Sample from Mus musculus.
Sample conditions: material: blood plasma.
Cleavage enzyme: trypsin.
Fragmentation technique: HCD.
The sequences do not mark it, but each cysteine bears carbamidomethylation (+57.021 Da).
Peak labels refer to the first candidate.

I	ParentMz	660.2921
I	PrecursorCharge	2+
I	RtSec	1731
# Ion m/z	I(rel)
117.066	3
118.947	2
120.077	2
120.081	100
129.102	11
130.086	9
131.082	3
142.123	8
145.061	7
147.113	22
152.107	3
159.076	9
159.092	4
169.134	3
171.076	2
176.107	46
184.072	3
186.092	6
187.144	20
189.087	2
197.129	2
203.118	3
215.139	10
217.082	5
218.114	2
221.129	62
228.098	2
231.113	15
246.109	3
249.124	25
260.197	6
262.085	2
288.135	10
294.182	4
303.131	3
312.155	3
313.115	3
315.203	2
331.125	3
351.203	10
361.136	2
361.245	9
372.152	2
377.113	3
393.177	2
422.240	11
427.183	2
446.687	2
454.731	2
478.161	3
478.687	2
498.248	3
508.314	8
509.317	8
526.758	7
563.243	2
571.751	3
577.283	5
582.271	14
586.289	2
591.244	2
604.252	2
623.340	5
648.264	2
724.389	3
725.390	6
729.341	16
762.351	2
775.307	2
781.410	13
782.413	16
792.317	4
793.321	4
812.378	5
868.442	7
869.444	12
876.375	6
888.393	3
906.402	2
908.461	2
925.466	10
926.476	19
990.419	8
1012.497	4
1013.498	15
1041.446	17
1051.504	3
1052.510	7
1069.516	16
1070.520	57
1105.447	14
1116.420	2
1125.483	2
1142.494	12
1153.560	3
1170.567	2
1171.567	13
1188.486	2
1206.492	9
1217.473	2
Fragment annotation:
147.113 y1 +K
294.182 y2 +F
351.203 y3 +G
422.240 y4 +A
582.271 y5 +C
729.341 y6 +F
876.375 y7 +M[Oxidation]
990.419 y8 +N
1105.447 y9 +D
1206.492 y10 +T
215.139 b2 +IT
591.244 b5 +DNM[Oxidation]
129.102 y1-H2O
130.086 y1-NH3
812.378 y7-CH4SO
1041.446 y9-CH4SO
1142.494 y10-CH4SO
1188.486 y10-H2O
197.129 b2-H2O
312.155 b3-H2O
427.183 b4-NH3
187.144 a2
313.115 int TDN-H2O
331.125 int TDN
377.113 int DNM[Oxidation]
478.161 int TDNM[Oxidation]
120.081 immonium F
ID: ITDNM[Oxidation]FCAGFK
Reliability: 99%
Alternatives: nothing close
Molecular formula: C57H86N14O18S2; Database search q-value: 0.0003; Protein: Prothrombin (F2, P19221); Protein's organism: Mus musculus; Residues the ladder does not order: none